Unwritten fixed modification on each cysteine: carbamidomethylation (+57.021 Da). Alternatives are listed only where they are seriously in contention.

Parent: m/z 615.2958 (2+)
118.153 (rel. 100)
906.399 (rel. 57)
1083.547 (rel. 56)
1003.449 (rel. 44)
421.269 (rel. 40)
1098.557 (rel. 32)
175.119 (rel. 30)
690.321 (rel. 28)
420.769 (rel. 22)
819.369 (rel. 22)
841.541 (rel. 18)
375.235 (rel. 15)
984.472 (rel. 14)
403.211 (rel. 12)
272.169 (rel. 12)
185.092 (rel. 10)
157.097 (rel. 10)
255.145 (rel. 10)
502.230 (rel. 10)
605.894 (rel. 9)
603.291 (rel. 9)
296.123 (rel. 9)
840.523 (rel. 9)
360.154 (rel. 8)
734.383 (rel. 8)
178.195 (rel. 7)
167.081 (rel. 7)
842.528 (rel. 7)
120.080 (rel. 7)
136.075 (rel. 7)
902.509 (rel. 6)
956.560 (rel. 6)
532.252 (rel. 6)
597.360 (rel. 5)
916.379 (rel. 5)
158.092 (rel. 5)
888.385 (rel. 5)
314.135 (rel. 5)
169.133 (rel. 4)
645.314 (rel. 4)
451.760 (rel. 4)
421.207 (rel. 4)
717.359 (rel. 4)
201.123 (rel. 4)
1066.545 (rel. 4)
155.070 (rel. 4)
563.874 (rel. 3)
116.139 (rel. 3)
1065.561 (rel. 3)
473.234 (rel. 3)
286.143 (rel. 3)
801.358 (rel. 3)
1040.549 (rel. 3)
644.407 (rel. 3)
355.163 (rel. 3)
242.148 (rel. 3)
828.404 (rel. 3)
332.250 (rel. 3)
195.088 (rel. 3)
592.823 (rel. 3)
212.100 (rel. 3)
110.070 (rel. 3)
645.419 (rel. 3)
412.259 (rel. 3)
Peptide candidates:
#1 [Acetyl]-ALPSESAEMPR	99%
Monoisotopic mass: 1228.5758 Da
Mass error: +1.0 ppm
Backbone bonds with an ion: 9 of 10
Source protein: AMP deaminase (Ampd3, A0A1L1SRX2)
Position in protein: 2-12
Taxon: Mus musculus
Precursor neutral mass: 1228.577 Da
Residues whose order the peaks leave open: A1-L2
Labelled peaks: y8 at 906.40 | y9 at 1003.45 | y1 at 175.12 | y6 at 690.32 | y7 at 819.37 | y3 at 403.21 | y2 at 272.17 | y2-17 at 255.15 | y9^2 at 502.23 | y5 at 603.29 | internal PSE-18 at 296.12 | y4 at 532.25 | y1-17 at 158.09 | y8-18 at 888.39 | internal PSE at 314.14 | y7-18 at 801.36

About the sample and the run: The sample was taken from Mus musculus. The sample: strain: C57BL/6; material: primary cortical neurons (embryonic, 7 days in vitro); medium: neurobasal medium with B27; extract: N-terminal peptide enrichment (TAILS); fraction: fraction 1. Protease: trypsin. Fragmentation by HCD; spectra measured on LTQ Orbitrap.